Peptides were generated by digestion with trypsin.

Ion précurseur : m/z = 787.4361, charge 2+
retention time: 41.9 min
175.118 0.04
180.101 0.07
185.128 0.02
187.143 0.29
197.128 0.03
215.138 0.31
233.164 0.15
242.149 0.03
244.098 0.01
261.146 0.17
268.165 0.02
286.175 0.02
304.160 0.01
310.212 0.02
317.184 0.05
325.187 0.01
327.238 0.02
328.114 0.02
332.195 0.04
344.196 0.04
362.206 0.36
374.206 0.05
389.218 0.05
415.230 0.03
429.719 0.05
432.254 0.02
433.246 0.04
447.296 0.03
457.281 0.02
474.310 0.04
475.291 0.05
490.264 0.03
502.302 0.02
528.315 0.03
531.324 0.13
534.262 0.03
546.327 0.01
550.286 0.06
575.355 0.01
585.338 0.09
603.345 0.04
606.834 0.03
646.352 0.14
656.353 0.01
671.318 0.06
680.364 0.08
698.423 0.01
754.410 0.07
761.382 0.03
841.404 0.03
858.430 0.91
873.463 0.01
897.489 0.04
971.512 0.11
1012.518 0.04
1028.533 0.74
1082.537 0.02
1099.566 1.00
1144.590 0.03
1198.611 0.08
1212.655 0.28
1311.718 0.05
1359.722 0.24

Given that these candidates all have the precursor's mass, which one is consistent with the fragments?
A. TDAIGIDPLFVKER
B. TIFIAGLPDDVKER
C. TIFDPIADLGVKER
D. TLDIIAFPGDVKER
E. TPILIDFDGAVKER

Candidate B.

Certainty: 99%
Fragment ions:
175.118	y1
185.128	int IA
187.143	a2
197.128	b2-H2O
215.138	b2
242.149	int IAG
268.165	int GLP
304.160	y2
328.114	int PDD
332.195	int FIA
344.196	b3-H2O
362.206	b3
389.218	int FIAG
415.230	y3-NH3
429.719	y7^2+
432.254	y3
447.296	a4
457.281	b4-H2O
475.291	b4
528.315	b5-H2O
531.324	y4
546.327	b5
550.286	y10^2+
575.355	a6
585.338	b6-H2O
603.345	b6
606.834	y11^2+
646.352	y5
680.364	y12^2+
698.423	b7-H2O
761.382	y6
841.404	y7-NH3
858.430	y7
971.512	y8
1028.533	y9
1082.537	y10-NH3
1099.566	y10
1212.655	y11
1359.722	y12